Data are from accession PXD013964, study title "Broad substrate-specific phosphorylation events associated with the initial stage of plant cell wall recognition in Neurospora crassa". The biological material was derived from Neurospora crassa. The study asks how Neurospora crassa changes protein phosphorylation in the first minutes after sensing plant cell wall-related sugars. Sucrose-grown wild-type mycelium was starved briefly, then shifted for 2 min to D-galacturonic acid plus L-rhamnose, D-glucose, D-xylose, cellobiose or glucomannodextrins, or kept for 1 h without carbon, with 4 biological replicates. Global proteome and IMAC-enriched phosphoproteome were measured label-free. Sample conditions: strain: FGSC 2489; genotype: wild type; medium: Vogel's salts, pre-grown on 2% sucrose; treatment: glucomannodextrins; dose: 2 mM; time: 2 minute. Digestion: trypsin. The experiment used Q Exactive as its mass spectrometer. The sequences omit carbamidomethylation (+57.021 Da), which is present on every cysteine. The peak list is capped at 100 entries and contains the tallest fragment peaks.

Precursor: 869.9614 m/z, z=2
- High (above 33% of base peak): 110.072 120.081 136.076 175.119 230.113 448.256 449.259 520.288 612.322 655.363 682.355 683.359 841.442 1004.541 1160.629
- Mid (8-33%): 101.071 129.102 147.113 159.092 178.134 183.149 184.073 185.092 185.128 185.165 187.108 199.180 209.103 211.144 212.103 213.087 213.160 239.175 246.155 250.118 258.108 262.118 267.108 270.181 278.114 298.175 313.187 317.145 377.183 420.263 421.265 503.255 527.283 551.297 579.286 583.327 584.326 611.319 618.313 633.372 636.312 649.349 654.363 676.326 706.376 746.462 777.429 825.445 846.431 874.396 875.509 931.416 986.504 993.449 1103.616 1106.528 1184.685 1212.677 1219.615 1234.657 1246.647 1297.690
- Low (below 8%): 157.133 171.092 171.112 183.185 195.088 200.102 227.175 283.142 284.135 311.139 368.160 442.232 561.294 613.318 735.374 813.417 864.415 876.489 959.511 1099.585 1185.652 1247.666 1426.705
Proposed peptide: LAQEHGVEELLPFTR
P(correct): 99%
Mods: none
Chemical formula: C78H123N21O24
Theoretical neutral mass: 1737.9050 Da
Error: +1.9 ppm
Bond coverage: 12 of 14
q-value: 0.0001
Species: Neurospora crassa
Observed mass: 1737.908 Da
Annotated peaks:
y10 1160.629
y4 520.288
immonium H 110.072
y8 1004.541
y1 175.119
immonium F 120.081
y11 1297.690
immonium Q 101.071
y11++ 649.349
y6 746.462
y5 633.372
y9 1103.616
b3 313.187
a5 551.297
y7 875.509
b2 185.128
y4-NH3 503.255
b5 579.286
b6 636.312
b9 993.449
b10 1106.528
b11 1219.615
b7 735.374
b4 442.232
a2 157.133
b8 864.415
y12 1426.705
y14++ 813.417